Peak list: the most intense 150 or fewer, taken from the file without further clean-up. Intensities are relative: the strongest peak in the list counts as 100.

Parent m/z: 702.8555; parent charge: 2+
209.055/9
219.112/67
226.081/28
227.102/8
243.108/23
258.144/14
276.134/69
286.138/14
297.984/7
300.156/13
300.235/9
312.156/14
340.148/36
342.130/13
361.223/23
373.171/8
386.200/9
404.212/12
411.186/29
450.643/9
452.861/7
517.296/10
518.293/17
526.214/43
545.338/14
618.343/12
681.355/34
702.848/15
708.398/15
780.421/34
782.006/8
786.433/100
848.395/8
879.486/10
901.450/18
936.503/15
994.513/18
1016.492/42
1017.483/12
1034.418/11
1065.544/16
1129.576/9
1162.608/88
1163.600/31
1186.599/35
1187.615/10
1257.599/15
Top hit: FAGIDDPATLEQK
Chance of being right: 99%
Not ruled out: none in contention
Modified residues: none; Elemental formula: C62H97N15O22; Calculated monoisotopic mass: 1403.6933 Da; Precursor mass error: +2.3 ppm; Explained intensity: 40%; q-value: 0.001; Source protein: Ribose-5-phosphate isomerase A (rpiA, B1XL11); Residues: 185-197
What each peak is:
219.112,b2
258.144,y2-NH3
276.134,b3
286.138,internal-GID
386.200,y3-H2O
404.212,y3
517.296,y4
618.343,y5
702.848,precursor++
786.433,y7
901.450,y8
1016.492,y9
1129.576,y10
1186.599,y11

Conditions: Species listed for the study: Synechococcus sp. and Picosynechococcus sp. PCC 7002. Conditions of this sample: strain: PCC 7002; material: cells; medium: A+ medium, 37 °C, continuous light; treatment: biotin-phenol 2.5 mM 30 min then H2O2 10 mM 1 min (APEX2 labelling); extract: streptavidin enrichment of biotinylated proteins, on-bead trypsin digest. Protein digestion was performed with trypsin. Acquisition instrument: Q Exactive HF-X. Note that fragments of known charge are reported as if singly charged.